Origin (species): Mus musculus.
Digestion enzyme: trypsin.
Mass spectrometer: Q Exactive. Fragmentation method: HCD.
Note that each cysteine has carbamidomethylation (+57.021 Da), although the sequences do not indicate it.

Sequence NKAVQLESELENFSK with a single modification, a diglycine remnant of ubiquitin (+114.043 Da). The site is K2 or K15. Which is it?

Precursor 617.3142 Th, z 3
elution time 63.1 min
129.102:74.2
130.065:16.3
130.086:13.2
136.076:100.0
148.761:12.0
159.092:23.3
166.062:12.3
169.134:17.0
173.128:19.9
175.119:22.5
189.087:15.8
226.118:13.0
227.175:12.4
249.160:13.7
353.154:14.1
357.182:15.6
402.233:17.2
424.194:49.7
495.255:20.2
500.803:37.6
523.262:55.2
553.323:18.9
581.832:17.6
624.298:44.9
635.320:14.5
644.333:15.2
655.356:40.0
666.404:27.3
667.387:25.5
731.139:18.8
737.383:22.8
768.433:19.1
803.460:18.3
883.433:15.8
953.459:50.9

y5 at 624.298, b5 at 655.356 and y8 at 953.459 can be explained by K2 but not by K15. It sits on K2: NK(gg)AVQLESELENFSK.

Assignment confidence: confident
Fragment ions: 129.10 = y1-H2O, 130.09 = y1-NH3, 357.18 = b2, 495.26 = y4, 624.30 = y5, 655.36 = b5, 737.38 = y6, 768.43 = b6, 953.46 = y8